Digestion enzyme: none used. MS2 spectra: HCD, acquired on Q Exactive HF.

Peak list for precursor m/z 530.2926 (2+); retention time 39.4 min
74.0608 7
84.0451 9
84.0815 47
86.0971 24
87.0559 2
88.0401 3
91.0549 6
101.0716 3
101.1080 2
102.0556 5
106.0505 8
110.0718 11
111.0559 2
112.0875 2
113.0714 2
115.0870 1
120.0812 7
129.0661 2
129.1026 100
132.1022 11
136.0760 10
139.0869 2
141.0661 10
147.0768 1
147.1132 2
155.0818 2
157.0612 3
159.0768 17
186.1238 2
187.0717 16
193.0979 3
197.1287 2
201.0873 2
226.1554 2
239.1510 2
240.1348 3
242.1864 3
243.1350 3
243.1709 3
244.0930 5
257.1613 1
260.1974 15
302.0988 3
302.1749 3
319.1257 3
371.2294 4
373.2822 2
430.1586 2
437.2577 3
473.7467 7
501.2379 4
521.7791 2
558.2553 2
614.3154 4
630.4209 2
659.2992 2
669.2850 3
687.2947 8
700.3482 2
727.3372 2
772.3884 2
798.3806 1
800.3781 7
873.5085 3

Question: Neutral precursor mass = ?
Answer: Evaluating 2 × (m/z − 1.00728) gives 1058.571 Da.

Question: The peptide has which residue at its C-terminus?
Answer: Leucine or isoleucine (L/I).

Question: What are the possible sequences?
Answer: GEDQKEIKI, 99%

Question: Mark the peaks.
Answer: 132.1022 = y1 | 260.1974 = y2 | 373.2822 = y3 | 630.4209 = y5 | 873.5085 = y7 | 437.2577 = y7++ | 187.0717 = b2 | 302.0988 = b3 | 430.1586 = b4 | 558.2553 = b5 | 687.2947 = b6 | 800.3781 = b7 | 242.1864 = y2-H2O | 243.1709 = y2-NH3 | 371.2294 = y6-NH3++ | 669.2850 = b6-H2O | 159.0768 = a2 | 659.2992 = a6 | 772.3884 = a7 | 521.7791 = p-NH3++ | 84.0451 = imm E-H2O | 84.0815 = imm K-NH3 | 86.0971 = imm L/I | 88.0401 = imm D | 101.0716 = imm Q | 101.1080 = imm K | 102.0556 = imm E

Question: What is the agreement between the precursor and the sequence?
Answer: Referenced to the computed m/z of 530.2877, the error is +9.3 ppm.

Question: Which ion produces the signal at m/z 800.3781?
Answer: The m/z 800.3781 peak is b7, meaning the first 7 residues (GEDQKEI), charge 1+.